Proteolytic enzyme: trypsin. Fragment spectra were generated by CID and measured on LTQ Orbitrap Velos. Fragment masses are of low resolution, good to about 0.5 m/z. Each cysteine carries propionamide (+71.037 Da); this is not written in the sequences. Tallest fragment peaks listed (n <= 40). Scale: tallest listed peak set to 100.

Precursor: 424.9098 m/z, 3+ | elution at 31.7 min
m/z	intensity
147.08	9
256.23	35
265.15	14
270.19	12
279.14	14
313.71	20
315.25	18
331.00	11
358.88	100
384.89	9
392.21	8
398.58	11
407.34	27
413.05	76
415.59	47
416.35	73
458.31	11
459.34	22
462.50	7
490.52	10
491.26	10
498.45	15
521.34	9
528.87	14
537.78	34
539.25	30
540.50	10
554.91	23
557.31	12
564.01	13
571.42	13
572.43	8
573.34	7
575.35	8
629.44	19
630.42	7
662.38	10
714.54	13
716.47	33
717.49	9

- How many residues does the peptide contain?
  It contains 12 residues.

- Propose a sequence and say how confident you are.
  EKDAISGIQAIK
Estimated confidence: 0.99

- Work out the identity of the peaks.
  {"y(1)": 147.08, "b(5)^2+": 279.14, "b(6)-H2O^2+": 313.71, "y(6)^2+": 315.25, "y(7)^2+": 358.88, "y(8)^2+": 415.59, "y(4)": 459.34, "b(10)-H2O^2+": 498.45, "b(5)-H2O": 539.25, "b(11)-H2O^2+": 554.91, "b(5)": 557.31, "b(11)^2+": 564.01, "y(6)": 629.44, "y(6) iso1": 630.42, "y(7)": 716.47, "y(7) iso1": 717.49}

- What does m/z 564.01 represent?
  m/z 564.01, ion b(11)^2+, the first 11 residues (EKDAISGIQAI), charge 2+.

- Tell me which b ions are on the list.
  b5 and b11.